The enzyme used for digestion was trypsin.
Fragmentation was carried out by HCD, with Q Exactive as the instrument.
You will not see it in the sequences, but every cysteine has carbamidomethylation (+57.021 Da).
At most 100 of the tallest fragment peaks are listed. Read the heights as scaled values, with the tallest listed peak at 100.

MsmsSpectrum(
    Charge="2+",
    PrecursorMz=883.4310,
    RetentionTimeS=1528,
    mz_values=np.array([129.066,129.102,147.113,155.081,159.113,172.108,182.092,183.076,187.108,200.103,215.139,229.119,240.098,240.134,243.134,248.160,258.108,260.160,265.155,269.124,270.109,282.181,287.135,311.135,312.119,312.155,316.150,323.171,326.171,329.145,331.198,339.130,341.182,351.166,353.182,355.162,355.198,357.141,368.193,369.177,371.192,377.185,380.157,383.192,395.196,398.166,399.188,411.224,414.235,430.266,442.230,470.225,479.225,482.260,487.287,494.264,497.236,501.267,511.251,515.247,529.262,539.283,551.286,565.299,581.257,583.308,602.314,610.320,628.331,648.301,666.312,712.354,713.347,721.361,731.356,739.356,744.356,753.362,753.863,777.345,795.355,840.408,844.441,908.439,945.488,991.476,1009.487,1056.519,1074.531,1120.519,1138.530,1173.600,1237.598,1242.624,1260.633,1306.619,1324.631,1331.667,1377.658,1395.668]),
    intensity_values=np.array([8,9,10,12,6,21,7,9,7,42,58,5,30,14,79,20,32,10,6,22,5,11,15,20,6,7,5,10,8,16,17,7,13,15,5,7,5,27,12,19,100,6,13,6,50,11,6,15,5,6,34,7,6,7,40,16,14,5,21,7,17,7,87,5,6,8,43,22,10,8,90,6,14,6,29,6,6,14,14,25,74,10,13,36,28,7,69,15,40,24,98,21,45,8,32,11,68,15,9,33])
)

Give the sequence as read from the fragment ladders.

For the precursor at m/z 883.4310 in charge state 2+, the neutral mass is 1764.847 Da.

The y ions, taken from the C-terminus, build up from water plus a proton (19.018):
y1 147.113: +128.095 = K
y2 248.160: +101.047 = T
y3 395.196: +147.036 = M(+15.99)
y4 494.264: +99.068 = V
y5 551.286: +57.022 = G
y6 666.312: +115.026 = a mass that would fit D
y7 795.355: +129.043 = E
y8 908.439: +113.084 = L/I
y9 1009.487: +101.048 = T
y10 1138.530: +129.043 = a mass that would fit E
y11 1237.598: +99.068 = V
y12 1324.631: +87.033 = S
y13 1395.668: +71.037 = A
Gap from the last y ion to MH+: 370.19 = residues left unassigned

In the b series, reading runs from the N-terminus and begins at a proton (1.007):
b2 243.134: +242.127 = possibly E + L/I, or K + N (order not shown)
b3 371.192: +128.058 = Q
b4 442.230: +71.038 = A
b5 529.262: +87.032 = S
b6 628.331: +99.069 = V

Result: (242.127 Da)QASV(129.043 Da)TLE(115.026 Da)GVM[+15.9949]TK, incomplete where a mass is shown. L stands for leucine or isoleucine, which have the same mass.

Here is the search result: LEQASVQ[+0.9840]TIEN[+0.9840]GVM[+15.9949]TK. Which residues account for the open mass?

The gap of 242.127 is LE, calculated 242.127.
The gap of 129.043 is Q[+0.9840], calculated 129.043.
The gap of 115.026 is N[+0.9840], calculated 115.027.
Whole peptide: calculated 1764.845 Da, measured 1764.847.

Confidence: high, 99%
Ions assigned: 129.102 [y1-H2O] | 147.113 [y1] | 159.113 [int. SV-CO] | 172.108 [int. QA-CO] | 187.108 [int. SV] | 200.103 [int. QA] | 215.139 [a2] | 229.119 [int. VQ[+0.9840]] | 240.098 [int. EQ-H2O] | 243.134 [b2] | 248.160 [y2] | 258.108 [int. EQ] | 269.124 [int. QAS-H2O] | 287.135 [int. QAS] | 311.135 [int. EQA-H2O] | 316.150 [int. SVQ[+0.9840]] | 329.145 [int. EQA] | 331.198 [y3-CH4SO] | 353.182 [b3-H2O] | 371.192 [b3] | 377.185 [y3-H2O] | 395.196 [y3] | 414.235 [a4] | 430.266 [y4-CH4SO] | 442.230 [b4] | 487.287 [y5-CH4SO] | 494.264 [y4] | 501.267 [a5] | 511.251 [b5-H2O] | 529.262 [b5] | 551.286 [y5] | 602.314 [y6-CH4SO] | 610.320 [b6-H2O] | 628.331 [b6] | 648.301 [y6-H2O] | 666.312 [y6] | 731.356 [y7-CH4SO] | 739.356 [b7-H2O] | 753.362 [y14-H2O(2+)] | 753.863 [y14-H2O(2+) isotope] | 777.345 [y7-H2O] | 795.355 [y7] | 840.408 [b8-H2O] | 844.441 [y8-CH4SO] | 908.439 [y8] | 945.488 [y9-CH4SO] | 991.476 [y9-H2O] | 1009.487 [y9] | 1074.531 [y10-CH4SO] | 1120.519 [y10-H2O] | 1138.530 [y10] | 1173.600 [y11-CH4SO] | 1237.598 [y11] | 1260.633 [y12-CH4SO] | 1306.619 [y12-H2O] | 1324.631 [y12] | 1331.667 [y13-CH4SO] | 1377.658 [y13-H2O] | 1395.668 [y13]